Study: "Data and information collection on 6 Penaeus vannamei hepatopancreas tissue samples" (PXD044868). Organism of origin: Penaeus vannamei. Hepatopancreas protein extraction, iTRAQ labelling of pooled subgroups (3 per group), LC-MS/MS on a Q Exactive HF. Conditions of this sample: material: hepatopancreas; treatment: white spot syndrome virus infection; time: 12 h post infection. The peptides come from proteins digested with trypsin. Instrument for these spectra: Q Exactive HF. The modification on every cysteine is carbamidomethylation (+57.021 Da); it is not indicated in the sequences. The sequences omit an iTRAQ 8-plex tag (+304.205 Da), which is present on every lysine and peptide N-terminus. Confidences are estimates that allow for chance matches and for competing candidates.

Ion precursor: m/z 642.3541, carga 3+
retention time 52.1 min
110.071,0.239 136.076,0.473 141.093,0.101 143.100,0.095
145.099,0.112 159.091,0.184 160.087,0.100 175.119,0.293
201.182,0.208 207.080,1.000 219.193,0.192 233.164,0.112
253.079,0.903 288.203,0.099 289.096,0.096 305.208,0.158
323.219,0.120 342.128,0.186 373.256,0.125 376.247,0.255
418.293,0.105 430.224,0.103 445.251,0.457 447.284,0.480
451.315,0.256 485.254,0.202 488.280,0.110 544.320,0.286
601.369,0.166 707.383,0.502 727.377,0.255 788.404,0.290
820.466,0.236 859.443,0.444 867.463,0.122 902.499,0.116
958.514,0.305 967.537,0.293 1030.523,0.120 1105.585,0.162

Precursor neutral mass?
1924.040 Da; that is (m/z − 1.00728) times 3.

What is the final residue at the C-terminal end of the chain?
Arginine (R).

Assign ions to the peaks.
707.383 -> y7 | 447.284 -> b2 | 136.076 -> Y immonium | 445.251 -> y5 | 859.443 -> b6 | 958.514 -> b7 | 175.119 -> y1 | 967.537 -> y9 | 788.404 -> b5 | 544.320 -> y6 | 376.247 -> b1 | 820.466 -> y8 | 342.128 -> internal PED | 1105.585 -> b8

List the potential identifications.
AAPEDAVFIYVGVGGR
Assignment confidence: very strong, 99%